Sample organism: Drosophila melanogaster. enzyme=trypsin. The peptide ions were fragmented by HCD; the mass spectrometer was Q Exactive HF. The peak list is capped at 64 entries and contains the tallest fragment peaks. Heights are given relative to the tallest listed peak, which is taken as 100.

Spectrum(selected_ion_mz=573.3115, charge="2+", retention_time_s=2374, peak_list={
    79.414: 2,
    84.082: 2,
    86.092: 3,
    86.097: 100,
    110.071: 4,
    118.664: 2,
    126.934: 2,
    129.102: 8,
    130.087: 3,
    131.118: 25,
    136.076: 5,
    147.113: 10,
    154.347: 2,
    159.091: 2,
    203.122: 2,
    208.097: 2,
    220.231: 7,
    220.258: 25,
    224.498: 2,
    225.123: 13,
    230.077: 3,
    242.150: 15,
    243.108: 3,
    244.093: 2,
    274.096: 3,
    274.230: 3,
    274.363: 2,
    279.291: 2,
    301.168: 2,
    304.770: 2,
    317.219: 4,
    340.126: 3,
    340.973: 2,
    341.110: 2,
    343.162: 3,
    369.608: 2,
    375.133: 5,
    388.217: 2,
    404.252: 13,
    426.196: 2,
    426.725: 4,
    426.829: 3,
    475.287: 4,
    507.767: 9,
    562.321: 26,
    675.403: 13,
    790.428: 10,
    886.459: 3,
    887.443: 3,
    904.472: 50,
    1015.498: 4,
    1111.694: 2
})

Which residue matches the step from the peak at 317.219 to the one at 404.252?
Observed 87.033, residue mass 87.032, matched to serine (S).

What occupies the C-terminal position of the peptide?
K (lysine).

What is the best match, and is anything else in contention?
IQNDISASGLK
Confidence: almost certain
Could also be: none

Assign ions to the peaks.
imm(K-NH3) 84.082, imm(L/I) 86.097, y1-H2O 129.102, y1-NH3 130.087, y1 147.113, b2-NH3 225.123, int ND 230.077, b2 242.150, int QN 243.108, y3 317.219, int NDI 343.162, y4 404.252, y5 475.287, y10-H2O²⁺ 507.767, y6 562.321, y7 675.403, y8 790.428, y9-H2O 886.459, y9-NH3 887.443, y9 904.472, y10-NH3 1015.498